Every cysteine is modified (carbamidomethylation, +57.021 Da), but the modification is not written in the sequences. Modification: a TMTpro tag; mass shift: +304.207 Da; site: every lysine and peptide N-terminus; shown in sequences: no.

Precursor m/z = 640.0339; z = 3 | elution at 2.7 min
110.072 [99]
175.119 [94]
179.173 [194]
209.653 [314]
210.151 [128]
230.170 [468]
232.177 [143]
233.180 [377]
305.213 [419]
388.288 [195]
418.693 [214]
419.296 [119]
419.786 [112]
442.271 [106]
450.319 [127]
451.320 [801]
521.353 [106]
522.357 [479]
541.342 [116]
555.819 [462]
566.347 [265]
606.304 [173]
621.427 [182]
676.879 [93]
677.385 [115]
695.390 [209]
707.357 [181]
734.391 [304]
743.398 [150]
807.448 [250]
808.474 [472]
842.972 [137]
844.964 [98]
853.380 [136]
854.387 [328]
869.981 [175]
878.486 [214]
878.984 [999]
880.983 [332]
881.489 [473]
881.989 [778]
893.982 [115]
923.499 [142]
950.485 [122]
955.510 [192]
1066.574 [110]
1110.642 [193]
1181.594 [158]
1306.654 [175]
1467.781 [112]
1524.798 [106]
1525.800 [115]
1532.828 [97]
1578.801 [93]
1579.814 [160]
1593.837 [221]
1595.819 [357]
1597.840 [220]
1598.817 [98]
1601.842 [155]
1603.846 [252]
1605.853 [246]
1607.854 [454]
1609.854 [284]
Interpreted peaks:
  305.213 intact tag
  451.320 y1
  555.819 b4^2
  566.347 y2
  676.879 b6^2
  677.385 y3-H2O
  695.390 y3
  734.391 b7^2
  808.474 y4
  923.499 y5
  1181.594 y7
  1467.781 b7
Suggested sequence: KEEDLEDK
Certainty: very strong
Modified residues: only the fixed ones
Mass error: -4.1 ppm
Share of listed intensity explained: 23%
Backbone bonds with an ion: 6 of 7
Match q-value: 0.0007
Source protein: Heat shock protein 105 kDa (HSPH1, Q92598)
Location: 824-831
Species: Homo sapiens

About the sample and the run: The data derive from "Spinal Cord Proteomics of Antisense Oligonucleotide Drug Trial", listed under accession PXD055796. The sample was taken from Homo sapiens. Experimental condition: run type: fraction series; material: spinal cord tissue; extract: high-pH reversed-phase peptide fraction; fraction: 56. The proteins had been digested by trypsin. Mass spectrometer: Orbitrap Astral. Fragmentation method: HCD.